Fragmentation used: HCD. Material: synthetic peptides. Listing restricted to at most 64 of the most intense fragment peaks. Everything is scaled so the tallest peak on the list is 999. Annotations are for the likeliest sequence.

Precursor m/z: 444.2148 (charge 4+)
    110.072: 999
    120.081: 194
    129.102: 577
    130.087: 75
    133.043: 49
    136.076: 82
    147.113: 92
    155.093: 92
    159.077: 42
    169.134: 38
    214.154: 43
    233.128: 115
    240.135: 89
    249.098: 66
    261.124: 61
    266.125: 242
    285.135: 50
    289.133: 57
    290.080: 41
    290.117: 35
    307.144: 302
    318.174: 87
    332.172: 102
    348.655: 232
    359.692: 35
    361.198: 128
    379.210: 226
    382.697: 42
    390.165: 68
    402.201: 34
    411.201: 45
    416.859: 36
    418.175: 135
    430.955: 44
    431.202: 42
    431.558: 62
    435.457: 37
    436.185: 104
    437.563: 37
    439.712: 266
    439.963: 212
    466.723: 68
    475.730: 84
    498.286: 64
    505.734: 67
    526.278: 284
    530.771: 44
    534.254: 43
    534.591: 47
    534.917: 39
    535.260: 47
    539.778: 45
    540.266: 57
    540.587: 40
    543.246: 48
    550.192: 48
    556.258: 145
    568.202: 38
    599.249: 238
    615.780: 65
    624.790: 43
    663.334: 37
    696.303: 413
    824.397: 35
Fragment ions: 110.072 [imm H] | 120.081 [imm F] | 129.102 [y1-H2O] | 130.087 [y1-NH3] | 133.043 [imm C(cam)] | 136.076 [imm Y] | 147.113 [y1] | 159.077 [TG internal] | 233.128 [PY-CO internal] | 249.098 [b2-NH3] | 261.124 [PY internal] | 266.125 [b2] | 285.135 [FH internal] | 289.133 [y2-H2O] | 290.080 [EC[+57.0215] internal] | 290.117 [y2-NH3] | 307.144 [y2] | 332.172 [b5++] | 348.655 [y5++] | 361.198 [b3-H2O] | 379.210 [b3] | 382.697 [b6++] | 390.165 [PYE internal] | 402.201 [b7-H2O++] | 416.859 [y10+++] | 418.175 [y3-H2O] | 436.185 [y3] | 439.712 [prec-H2O++++] | 439.963 [prec-NH3++++] | 466.723 [b8-H2O++] | 475.730 [b8++] | 498.286 [a4] | 505.734 [y8++] | 526.278 [b4] | 530.771 [b9-H2O++] | 539.778 [b9++] | 543.246 [b13+++] | 556.258 [y9++] | 599.249 [y4] | 615.780 [y10-H2O++] | 624.790 [y10++] | 663.334 [b5] | 696.303 [y5] | 824.397 [y6]
Proposed peptides:
1. HQIFHTGEKPYEC[+57.0215]K | 99%
Error: -0.2 ppm | Backbone bonds with an ion: 11 of 13 | Neutral mass: 1772.830 Da